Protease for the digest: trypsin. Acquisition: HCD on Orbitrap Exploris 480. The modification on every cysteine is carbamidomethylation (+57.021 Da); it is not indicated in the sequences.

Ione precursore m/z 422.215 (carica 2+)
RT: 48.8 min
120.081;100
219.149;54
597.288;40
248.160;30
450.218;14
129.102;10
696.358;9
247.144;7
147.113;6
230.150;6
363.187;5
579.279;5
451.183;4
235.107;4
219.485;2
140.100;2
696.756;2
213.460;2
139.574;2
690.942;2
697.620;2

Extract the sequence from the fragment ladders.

The 2+ precursor ion, m/z 422.215, has neutral mass 842.415 Da.

The y ladder begins at 19.018 (water plus a proton) and is read from the C-terminus:
y1 147.113: +128.095 = K
y2 248.160: +101.047 = T
y3 363.187: +115.027 = D
y4 450.218: +87.031 = S
y5 597.288: +147.070 = F
y6 696.358: +99.070 = V
Whole peptide (MH+) minus the last y ion: 147.06 = F

The matching sequence is FVFSDTK, which has a calculated mass of 842.417 Da.

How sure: 99%
Ion assignments: 147.113 y1 | 248.160 y2 | 363.187 y3 | 450.218 y4 | 597.288 y5 | 696.358 y6 | 247.144 b2 | 129.102 y1-H2O | 230.150 y2-H2O | 579.279 y5-H2O | 219.149 a2 | 235.107 int. FS | 451.183 int. FSDT | 120.081 immonium F